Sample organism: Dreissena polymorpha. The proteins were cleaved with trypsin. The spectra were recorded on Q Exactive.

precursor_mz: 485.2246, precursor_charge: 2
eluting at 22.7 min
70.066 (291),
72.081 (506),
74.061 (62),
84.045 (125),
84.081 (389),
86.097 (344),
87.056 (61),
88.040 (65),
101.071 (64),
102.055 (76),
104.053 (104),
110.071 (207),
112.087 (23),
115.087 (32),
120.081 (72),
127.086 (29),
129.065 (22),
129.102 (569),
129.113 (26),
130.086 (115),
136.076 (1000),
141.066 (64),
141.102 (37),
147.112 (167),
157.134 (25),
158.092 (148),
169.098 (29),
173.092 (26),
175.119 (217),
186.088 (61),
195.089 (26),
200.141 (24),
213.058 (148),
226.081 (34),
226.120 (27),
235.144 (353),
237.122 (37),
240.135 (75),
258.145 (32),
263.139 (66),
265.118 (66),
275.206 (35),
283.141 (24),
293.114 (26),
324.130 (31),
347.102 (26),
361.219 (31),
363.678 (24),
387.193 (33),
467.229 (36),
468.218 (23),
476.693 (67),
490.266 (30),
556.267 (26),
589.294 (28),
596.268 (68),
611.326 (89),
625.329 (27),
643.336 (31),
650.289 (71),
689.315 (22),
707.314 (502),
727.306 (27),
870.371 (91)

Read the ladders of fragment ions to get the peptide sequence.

The precursor at m/z 485.2246, charge 2+, has a neutral mass of 968.435 Da.

Stepping through the y ions from the C-terminus, beginning from water plus a proton (19.018):
y1 175.119: +156.101 = R
y3 361.219: +186.100 = a gap that fits S + V (order open)
y4 490.266: +129.047 = E
y5 650.289: +160.023 = C(+57.02)
y6 707.314: +57.025 = G
y7 870.371: +163.057 = Y
Subtracting the last y ion from MH+: 99.07 = V

Combined: VYGC(cam)E{186.100}R. These steps give only the mass of each gap.

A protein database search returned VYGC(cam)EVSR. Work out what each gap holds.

VS weighs 186.100, for the gap of 186.100.
Calculated mass 968.439 Da; observed 968.435 Da.

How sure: 0.99
Assignments: 136.076 (Y immonium) | 72.081 (V immonium) | 707.314 (y6+) | 235.144 (a2+) | 175.119 (y1+) | 158.092 (y1-NH3+) | 84.045 (E-H2O immonium) | 870.371 (y7+) | 102.055 (E immonium) | 650.289 (y5+) | 263.139 (b2+) | 237.122 (y4-NH3++) | 361.219 (y3+) | 490.266 (y4+) | 129.113 (R immonium) | 347.102 (int(GC(cam)E)) | 112.087 (R-NH3 immonium)